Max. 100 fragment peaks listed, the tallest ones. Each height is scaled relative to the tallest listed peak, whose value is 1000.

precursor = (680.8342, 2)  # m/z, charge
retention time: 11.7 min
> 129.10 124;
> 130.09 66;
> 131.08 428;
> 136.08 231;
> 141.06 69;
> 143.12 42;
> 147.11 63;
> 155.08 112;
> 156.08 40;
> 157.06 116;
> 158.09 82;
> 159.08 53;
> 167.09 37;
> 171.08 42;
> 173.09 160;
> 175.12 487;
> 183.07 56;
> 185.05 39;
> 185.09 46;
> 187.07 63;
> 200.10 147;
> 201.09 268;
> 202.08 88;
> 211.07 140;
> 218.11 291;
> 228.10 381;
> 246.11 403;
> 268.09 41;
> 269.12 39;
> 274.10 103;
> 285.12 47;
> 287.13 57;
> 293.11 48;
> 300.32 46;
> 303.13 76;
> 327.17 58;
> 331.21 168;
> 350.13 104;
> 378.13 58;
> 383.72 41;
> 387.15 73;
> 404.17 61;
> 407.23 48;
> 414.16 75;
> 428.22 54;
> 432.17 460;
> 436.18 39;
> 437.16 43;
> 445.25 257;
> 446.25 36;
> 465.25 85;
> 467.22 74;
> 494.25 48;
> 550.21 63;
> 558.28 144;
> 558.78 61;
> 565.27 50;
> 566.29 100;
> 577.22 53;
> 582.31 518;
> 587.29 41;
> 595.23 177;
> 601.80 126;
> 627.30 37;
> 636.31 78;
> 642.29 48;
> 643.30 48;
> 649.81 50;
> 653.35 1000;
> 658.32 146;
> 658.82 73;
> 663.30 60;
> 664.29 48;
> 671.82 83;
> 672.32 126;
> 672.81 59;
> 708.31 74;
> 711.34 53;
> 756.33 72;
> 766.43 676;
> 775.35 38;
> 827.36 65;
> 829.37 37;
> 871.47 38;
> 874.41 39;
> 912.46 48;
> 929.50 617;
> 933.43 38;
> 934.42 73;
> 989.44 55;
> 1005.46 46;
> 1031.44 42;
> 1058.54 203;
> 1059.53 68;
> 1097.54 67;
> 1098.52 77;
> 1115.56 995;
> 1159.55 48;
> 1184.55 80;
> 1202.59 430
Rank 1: [+57.0215]-TSGEYLAHNGVR 85%
Modifications: carbamidomethylation on the N-terminus; Chemical formula: C57H89N19O20; Matched intensity: 68%; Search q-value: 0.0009; Stretches of unproven order: G10-V11
Peaks accounted for: 131.08: a1, 136.08: Y immonium, 158.09: y1-NH3, 159.08: b1, 175.12: y1, 187.07: int(GE), 218.11: a2, 228.10: b2-H2O, 246.11: b2, 274.10: int(SGE), 285.12: b3-H2O, 293.11: int(EY), 303.13: b3, 331.21: y3, 350.13: int(GEY), 383.72: y7 2+, 404.17: a4, 414.16: b4-H2O, 428.22: y4-NH3, 432.17: b4, 445.25: y4, 465.25: y8 2+, 558.28: y10 2+, 577.22: b5-H2O, 582.31: y5, 595.23: b5, 601.80: y11 2+, 653.35: y6, 671.82: p-H2O 2+, 672.32: p-NH3 2+, 766.43: y7, 929.50: y8, 1058.54: y9, 1115.56: y10, 1202.59: y11

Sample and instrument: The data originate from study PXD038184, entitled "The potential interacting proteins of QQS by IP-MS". Derived from Arabidopsis thaliana. Peptides were generated by digestion with trypsin. Instrument: LTQ; fragmentation: HCD.